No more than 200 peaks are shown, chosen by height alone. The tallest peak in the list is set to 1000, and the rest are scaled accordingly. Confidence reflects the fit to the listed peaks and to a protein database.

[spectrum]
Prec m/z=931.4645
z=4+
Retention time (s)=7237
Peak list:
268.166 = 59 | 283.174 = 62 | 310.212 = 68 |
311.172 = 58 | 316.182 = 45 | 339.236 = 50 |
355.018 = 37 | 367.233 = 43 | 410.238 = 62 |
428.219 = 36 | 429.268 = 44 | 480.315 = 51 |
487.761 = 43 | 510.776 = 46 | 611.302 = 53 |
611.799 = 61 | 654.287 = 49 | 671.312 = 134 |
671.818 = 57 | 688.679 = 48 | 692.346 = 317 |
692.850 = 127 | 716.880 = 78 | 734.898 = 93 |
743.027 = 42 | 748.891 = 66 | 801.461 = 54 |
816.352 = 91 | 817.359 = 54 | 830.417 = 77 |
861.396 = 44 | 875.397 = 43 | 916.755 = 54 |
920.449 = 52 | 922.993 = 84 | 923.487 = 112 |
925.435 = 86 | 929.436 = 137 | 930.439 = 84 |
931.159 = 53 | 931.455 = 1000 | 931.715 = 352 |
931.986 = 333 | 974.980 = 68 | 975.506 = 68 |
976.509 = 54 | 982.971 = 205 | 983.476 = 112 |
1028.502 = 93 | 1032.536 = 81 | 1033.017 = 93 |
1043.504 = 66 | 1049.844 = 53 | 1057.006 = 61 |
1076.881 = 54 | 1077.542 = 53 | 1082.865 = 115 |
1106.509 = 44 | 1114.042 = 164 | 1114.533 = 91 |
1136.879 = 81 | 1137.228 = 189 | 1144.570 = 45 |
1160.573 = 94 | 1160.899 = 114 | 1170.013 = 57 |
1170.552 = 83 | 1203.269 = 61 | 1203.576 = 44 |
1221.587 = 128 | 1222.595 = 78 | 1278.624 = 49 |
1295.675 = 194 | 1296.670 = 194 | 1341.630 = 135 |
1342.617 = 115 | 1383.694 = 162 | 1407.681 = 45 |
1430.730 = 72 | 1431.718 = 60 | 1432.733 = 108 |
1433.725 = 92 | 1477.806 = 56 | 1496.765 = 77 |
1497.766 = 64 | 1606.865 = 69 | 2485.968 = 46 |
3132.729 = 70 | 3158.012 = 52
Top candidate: Q[Ammonia-loss]KPTPRSELFTDIYVGEQYEHRTTQGTVYAKP
How sure: very weak, 35%
Annotation:
510.78 b9++
688.68 y18+++
692.35 b12++
692.85 b12++ 13C
743.03 y19+++
748.89 b13++
830.42 b14++
920.45 b23+++
982.97 y17++
983.48 y17++ 13C
1028.50 b18-NH3++
1114.04 y19++
1136.88 b29+++
1160.57 b30+++
1160.90 b30+++ 13C
1203.27 b31+++
1278.62 y22++
1383.69 b12
1496.77 b13
1497.77 b13 13C

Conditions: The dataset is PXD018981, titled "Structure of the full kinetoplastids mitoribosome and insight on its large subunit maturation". The study covers Leishmania tarentolae and Trypanosoma cruzi cruzi. Peptides were produced with trypsin as the protease. Tandem mass spectra were obtained on Q Exactive.